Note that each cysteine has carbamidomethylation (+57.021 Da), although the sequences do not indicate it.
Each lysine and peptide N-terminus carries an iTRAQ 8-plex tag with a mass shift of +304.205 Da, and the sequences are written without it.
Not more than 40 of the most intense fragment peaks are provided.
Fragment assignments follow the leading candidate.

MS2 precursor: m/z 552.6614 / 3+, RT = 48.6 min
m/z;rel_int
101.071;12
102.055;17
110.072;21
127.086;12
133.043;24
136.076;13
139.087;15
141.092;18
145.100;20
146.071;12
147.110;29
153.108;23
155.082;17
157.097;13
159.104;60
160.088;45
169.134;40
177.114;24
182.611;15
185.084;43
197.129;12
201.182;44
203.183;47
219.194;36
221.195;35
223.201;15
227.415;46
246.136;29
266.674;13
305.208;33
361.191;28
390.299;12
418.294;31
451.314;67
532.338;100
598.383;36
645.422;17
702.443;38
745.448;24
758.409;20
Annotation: {"532.338": "b2", "451.314": "y1", "702.443": "b4", "598.383": "y2", "418.294": "b1", "133.043": "immonium C(cam)", "758.409": "y3", "645.422": "b3", "390.299": "a1"}
Candidate peptides:
* LNIGPVCFK: almost certain, 99%
Formula: C62[13C]14H126N18[15N]2O18S | Monoisotopic mass: 1654.9690 Da | Explained intensity: 30% | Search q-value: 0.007 | Order not shown by the fragments: P5-V6

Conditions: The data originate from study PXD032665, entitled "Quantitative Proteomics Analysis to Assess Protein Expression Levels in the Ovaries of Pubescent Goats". Sample from Capra hircus. Sample details: strain: Anhui white goat; material: ovary; itraq mix: prepubertal and pubertal ovaries. Digestion was done with trypsin. Instrument for these spectra: Q Exactive HF.